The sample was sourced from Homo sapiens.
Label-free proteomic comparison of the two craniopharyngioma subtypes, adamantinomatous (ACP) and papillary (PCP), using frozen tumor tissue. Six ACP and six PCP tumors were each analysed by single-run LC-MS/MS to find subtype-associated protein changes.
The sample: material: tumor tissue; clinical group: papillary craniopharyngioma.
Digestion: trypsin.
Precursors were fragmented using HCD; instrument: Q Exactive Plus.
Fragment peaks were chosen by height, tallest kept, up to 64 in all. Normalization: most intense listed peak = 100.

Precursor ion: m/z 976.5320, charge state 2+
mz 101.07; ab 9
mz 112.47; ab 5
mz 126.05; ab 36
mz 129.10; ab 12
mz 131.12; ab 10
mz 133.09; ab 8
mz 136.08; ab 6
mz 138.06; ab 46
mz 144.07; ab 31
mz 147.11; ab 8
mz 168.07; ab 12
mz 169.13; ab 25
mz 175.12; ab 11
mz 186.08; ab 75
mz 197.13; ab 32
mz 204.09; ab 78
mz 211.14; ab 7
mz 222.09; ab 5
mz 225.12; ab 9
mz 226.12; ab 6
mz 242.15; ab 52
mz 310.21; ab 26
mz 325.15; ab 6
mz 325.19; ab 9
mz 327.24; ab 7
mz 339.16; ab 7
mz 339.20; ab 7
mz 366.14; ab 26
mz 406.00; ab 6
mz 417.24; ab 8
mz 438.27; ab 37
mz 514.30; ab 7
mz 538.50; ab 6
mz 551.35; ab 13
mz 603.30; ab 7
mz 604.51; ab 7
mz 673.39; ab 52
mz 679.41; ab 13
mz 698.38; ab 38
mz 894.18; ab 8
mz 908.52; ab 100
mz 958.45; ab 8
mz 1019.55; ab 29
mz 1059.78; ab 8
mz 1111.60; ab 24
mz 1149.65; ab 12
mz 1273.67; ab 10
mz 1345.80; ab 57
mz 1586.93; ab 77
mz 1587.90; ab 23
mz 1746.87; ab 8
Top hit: LQPVLQPLPS[Glycan:O-HexNAc1Hex1]PGVGGK
Probability: 90%
Formula: C87H146N20O30
Matched intensity: 75%
Bonds covered: 9 of 15
From protein: Collagen alpha-3(VI) chain (COL6A3, P12111)
Organism: Homo sapiens
Residues whose order the peaks leave open: L1-Q2, P7-L8, P9-S10, G12-G15
Identified fragments: 908.52 y10, 204.09 HexNAc, 1586.93 Y0, 186.08 HexNAc-H2O, 242.15 b2, 673.39 y14++, 138.06 HexNAc fragment, 698.38 y8, 438.27 b4, 197.13 int. PV, 144.07 HexNAc fragment, 1019.55 y11-NH3, 366.14 HexHexNAc, 310.21 int. PVL, 169.13 int. PV-CO, 679.41 b6, 551.35 b5, 1149.65 y12, 129.10 y1-H2O, 168.07 HexNAc-2H2O, 225.12 b2-NH3, 101.07 Q immonium, 147.11 y1, 417.24 y5, 211.14 int. PL, 339.20 b3, 339.16 int. PSPG, 514.30 y6